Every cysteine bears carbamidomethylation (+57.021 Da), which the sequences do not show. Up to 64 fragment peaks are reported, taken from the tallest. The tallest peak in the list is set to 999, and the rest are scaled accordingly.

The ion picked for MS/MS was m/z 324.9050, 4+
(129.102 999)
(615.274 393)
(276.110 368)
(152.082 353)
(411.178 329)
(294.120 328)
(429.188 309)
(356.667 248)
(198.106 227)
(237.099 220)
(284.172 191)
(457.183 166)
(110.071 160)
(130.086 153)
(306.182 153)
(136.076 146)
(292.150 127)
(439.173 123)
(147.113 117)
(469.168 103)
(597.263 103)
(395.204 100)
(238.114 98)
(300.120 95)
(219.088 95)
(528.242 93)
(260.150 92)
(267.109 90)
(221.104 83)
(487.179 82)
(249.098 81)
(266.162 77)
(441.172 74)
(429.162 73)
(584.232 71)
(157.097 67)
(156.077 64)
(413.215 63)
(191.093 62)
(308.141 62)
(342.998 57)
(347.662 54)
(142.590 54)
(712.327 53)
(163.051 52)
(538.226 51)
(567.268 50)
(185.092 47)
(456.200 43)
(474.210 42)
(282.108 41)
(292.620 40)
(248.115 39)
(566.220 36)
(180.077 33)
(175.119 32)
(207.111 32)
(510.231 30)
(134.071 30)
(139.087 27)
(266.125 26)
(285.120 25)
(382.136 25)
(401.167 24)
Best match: [Acetyl]-HGGYKPSDEHK (99%)
Mods: acetylation on the N-terminus
Calculated mass: 1295.5895 Da
Error: +1.1 ppm
Matched intensity: 79%
From protein: Creatine kinase B-type (CKB, P12277)
Protein's organism: Homo sapiens
Neutral mass: 1295.591 Da
Stretches of unproven order: none
Marked peaks: 110.071 H immonium, 129.102 y1-H2O, 130.086 y1-NH3, 136.076 Y immonium, 142.590 y2^2, 147.113 y1, 152.082 a1, 157.097 int. PS-CO, 180.077 b1, 185.092 int. PS, 198.106 y3-H2O^2, 207.111 y3^2, 219.088 b2-H2O, 237.099 b2, 238.114 y6^3, 249.098 int. EH-H2O, 266.125 a3, 266.162 y2-H2O, 267.109 int. EH, 276.110 b3-H2O, 282.108 int. PSD-H2O, 284.172 y2, 294.120 b3, 300.120 int. PSD, 308.141 y5^2, 347.662 y6-H2O^2, 356.667 y6^2, 382.136 int. DEH, 395.204 y3-H2O, 413.215 y3, 429.162 int. PSDE, 429.188 a4, 439.173 b4-H2O, 457.183 b4, 469.168 int. SDEH, 510.231 y4-H2O, 528.242 y4, 566.220 int. PSDEH, 567.268 b5-H2O, 597.263 y5-H2O, 615.274 y5, 712.327 y6

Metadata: The sample comes from Homo sapiens. Sample details: clinical group: histologically normal; time: adult; material: prostate; extract: SDS-PAGE gel protein fractionation; method: gel fractionation, LTQ Orbitrap Elite; fraction: 16. The sample was digested using trypsin. The fragments were produced by HCD.